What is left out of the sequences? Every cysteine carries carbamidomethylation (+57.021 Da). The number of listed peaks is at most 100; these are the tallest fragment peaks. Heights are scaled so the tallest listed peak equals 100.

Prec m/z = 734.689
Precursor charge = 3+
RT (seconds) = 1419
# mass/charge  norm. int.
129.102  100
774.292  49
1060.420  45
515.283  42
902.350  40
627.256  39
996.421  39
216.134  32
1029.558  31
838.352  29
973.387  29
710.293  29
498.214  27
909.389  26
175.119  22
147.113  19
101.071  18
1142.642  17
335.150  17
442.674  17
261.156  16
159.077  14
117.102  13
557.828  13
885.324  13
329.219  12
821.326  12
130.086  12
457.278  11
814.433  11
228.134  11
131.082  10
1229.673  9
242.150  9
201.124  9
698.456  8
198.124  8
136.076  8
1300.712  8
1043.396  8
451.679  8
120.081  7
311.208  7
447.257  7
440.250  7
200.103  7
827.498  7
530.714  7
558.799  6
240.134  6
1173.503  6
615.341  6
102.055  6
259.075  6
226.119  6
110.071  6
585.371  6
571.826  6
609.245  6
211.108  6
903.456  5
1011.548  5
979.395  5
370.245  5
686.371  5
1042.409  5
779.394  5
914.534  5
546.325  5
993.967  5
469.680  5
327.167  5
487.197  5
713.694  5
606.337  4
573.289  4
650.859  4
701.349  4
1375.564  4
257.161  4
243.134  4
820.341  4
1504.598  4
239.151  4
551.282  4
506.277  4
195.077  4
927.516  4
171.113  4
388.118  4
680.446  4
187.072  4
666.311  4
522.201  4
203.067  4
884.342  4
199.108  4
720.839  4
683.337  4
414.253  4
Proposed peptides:
* SKIQKLESDISAQM(ox)EYCR - high
Matched intensity: 71% | Cleavages seen: 16 of 17 | Neutral mass: 2201.045 Da
Interpreted peaks: 175.119 y1, 335.150 y2, 498.214 y3, 627.256 y4, 774.292 y5, 902.350 y6, 451.679 y6^2, 973.387 y7, 487.197 y7^2, 1060.420 y8, 530.714 y8^2, 1173.503 y9, 1375.564 y11, 1504.598 y12, 993.967 y16^2, 216.134 b2, 329.219 b3, 457.278 b4, 585.371 b5, 698.456 b6, 827.498 b7, 414.253 b7^2, 914.534 b8, 1029.558 b9, 515.283 b9^2, 1142.642 b10, 571.826 b10^2, 1229.673 b11, 615.341 b11^2, 1300.712 b12, 650.859 b12^2, 609.245 y4-H2O, 710.293 y5-CH4SO, 838.352 y6-CH4SO, 884.342 y6-H2O, 885.324 y6-NH3, 442.674 y6-H2O^2, 909.389 y7-CH4SO, 996.421 y8-CH4SO, 1042.409 y8-H2O, 1043.396 y8-NH3, 522.201 y8-NH3^2, 198.124 b2-H2O, 199.108 b2-NH3, 311.208 b3-H2O, 440.250 b4-NH3, 680.446 b6-H2O, 1011.548 b9-H2O, 506.277 b9-H2O^2, 606.337 b11-H2O^2, 779.394 b14-H2O^2, 131.082 internal-SA-CO, 159.077 internal-SA, 200.103 internal-AQ, 201.124 internal-IS, 203.067 internal-SD, 242.150 internal-IQ, 243.134 internal-LE, 257.161 internal-QK, 370.245 internal-KIQ, 101.071 immonium Q, 102.055 immonium E, 136.076 immonium Y

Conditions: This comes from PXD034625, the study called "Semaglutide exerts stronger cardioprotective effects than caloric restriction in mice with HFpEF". Organism of origin: Mus musculus. Recorded for this sample: material: blood plasma. Protease: trypsin. Fragmentation = HCD.